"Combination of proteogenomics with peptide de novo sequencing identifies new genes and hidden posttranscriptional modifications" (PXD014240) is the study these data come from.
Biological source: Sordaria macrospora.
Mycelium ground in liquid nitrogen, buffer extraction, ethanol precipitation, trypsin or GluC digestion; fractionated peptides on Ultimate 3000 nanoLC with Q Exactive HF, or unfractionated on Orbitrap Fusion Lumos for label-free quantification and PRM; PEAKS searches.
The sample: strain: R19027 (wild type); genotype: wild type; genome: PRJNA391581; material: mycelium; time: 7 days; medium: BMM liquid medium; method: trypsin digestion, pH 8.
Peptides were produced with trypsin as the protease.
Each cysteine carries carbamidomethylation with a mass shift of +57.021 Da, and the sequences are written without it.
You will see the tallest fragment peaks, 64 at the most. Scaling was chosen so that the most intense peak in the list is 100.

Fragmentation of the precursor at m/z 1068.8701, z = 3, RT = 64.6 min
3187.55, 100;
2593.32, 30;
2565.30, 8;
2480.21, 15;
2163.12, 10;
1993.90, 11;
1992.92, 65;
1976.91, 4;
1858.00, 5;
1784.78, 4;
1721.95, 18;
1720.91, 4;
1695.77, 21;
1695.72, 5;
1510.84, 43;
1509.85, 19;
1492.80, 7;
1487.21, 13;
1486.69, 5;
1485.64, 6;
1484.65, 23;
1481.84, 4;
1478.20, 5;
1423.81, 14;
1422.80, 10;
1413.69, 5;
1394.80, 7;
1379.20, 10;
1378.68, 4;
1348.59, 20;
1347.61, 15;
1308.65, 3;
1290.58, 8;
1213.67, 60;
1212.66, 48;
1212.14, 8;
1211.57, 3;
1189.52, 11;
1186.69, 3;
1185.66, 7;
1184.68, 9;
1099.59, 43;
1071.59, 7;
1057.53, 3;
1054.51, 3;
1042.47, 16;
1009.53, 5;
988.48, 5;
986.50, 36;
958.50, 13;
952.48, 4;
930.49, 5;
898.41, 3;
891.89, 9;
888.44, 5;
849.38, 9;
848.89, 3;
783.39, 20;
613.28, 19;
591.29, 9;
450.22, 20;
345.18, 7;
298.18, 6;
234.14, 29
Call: GFETRPAQVILPLSPNHGTFGSDGLYSESK
Estimated probability: 99%
Modifications: none
Theoretical neutral mass: 3203.5887 Da
Share of listed intensity explained: 51%
Source protein: Fatty acid synthase subunit alpha (SMACR_00841, A0A8S8ZM27)
Protein positions: 339-368
Organism: Sordaria macrospora
Fragment annotation: 450.22 -> y4, 613.28 -> y5, 783.39 -> y7, 898.41 -> y8, 1042.47 -> y10, 1189.52 -> y11, 1290.58 -> y12, 1347.61 -> y13, 1484.65 -> y14, 1695.77 -> y16, 891.89 -> y17(2+), 1992.92 -> y19, 591.29 -> b5, 986.50 -> b9, 1099.59 -> b10, 1212.66 -> b11, 1422.80 -> b13, 1509.85 -> b14, 1720.91 -> b16, 1858.00 -> b17, 2163.12 -> b20, 345.18 -> y3-H2O, 1492.80 -> b14-NH3, 958.50 -> a9, 1071.59 -> a10, 1184.68 -> a11, 1481.84 -> a14, 298.18 -> int(PLS), 1423.81 -> b13 13C